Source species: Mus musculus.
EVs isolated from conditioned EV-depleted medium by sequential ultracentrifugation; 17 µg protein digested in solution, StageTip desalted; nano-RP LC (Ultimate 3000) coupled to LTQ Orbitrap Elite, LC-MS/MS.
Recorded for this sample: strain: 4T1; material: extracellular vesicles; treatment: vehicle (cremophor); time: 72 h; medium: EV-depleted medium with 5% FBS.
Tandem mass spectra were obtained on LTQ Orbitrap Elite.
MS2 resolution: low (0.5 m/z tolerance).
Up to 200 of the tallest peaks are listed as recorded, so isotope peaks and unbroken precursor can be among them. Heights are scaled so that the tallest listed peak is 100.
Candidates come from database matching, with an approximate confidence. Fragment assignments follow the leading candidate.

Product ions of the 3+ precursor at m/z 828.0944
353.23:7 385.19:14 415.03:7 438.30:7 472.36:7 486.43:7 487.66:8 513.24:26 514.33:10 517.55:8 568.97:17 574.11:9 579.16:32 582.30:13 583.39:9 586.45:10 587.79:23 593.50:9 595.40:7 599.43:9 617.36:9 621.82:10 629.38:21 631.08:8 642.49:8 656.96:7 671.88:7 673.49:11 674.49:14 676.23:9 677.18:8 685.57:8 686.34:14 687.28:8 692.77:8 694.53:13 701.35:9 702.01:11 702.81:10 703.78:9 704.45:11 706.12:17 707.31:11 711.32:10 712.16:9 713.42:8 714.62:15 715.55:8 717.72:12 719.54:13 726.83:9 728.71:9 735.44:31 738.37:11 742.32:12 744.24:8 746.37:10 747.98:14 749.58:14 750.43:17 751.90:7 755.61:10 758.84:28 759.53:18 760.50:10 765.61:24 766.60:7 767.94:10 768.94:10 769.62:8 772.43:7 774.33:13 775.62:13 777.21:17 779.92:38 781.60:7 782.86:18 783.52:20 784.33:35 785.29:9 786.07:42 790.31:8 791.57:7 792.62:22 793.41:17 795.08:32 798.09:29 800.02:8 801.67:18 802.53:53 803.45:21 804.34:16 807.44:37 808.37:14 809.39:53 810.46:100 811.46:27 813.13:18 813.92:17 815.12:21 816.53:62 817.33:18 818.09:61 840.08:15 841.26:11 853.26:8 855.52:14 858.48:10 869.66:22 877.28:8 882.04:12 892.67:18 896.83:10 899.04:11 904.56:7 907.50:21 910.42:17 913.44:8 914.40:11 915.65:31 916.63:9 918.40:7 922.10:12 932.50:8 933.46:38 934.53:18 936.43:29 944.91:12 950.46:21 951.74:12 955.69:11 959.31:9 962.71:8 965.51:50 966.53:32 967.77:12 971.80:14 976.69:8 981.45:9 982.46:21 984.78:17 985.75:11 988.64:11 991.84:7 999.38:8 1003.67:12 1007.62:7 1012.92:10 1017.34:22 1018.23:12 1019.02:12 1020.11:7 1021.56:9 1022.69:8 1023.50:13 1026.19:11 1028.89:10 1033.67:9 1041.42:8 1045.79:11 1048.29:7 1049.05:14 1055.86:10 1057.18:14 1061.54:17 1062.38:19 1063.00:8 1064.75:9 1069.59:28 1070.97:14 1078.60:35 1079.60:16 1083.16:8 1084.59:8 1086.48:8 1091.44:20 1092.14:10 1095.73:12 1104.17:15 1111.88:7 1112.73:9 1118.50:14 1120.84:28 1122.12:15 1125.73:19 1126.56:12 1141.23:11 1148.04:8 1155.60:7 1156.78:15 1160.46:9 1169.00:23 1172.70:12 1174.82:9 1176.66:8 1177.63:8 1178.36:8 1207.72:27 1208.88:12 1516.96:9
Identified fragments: 513.24 (y4), 642.49 (y5 +E), 802.53 (y6 +C(+57.02)), 915.65 (y7 +L), 1078.60 (y8 +Y), 1207.72 (y9 +E), 1017.34 (y16++), 1125.73 (y18++ +GC(+57.02)), 933.46 (b8), 587.79 (b10++ +KI), 784.33 (b13++ +TEY), 775.62 (y12++ or b13-H2O++), 514.33 (y4 iso1), 803.45 (y6 iso1), 916.63 (y7 iso1), 934.53 (b8 iso1), 1079.60 (y8 iso1), 1208.88 (y9 iso1)
Putative peptide: TMGC(+57.02)IRVDKITEYLC(+57.02)EPLRK
P(correct): 0.99
Other contenders: none found
Molecular formula: C106H180N30O32S3 | Explained intensity: 14% | Bond coverage: 10 of 19 | Measured neutral mass: 2481.261 Da